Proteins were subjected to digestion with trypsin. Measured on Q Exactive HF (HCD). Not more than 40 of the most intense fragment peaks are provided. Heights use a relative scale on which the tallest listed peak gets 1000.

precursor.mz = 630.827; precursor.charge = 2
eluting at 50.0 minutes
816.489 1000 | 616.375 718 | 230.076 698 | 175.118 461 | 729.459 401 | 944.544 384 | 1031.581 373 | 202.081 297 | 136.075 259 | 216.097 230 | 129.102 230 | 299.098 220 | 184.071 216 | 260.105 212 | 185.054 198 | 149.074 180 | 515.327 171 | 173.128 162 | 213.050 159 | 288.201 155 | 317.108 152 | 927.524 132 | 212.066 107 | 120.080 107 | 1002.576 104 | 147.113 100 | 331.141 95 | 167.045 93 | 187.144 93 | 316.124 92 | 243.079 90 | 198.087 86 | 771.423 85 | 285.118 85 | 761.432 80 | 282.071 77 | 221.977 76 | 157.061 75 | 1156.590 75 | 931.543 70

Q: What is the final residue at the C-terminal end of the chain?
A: Arginine [R].

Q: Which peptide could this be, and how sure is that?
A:
* NDSQSITNIIR | 0.99

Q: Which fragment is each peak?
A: y7+ at 816.489; y5+ at 616.375; b2+ at 230.076; y1+ at 175.118; y6+ at 729.459; y8+ at 944.544; y9+ at 1031.581; a2+ at 202.081; internal SQ at 216.097; b3-H2O+ at 299.098; y4+ at 515.327; b2-NH3+ at 213.050; y2+ at 288.201; b3+ at 317.108; y8-NH3+ at 927.524; b2-H2O+ at 212.066; internal SQ-H2O at 198.087

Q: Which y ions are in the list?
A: y1, y2, y4, y5, y6, y7, y8 and y9.

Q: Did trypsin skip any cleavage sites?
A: Missed cleavages: none.

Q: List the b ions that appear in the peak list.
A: b2 and b3.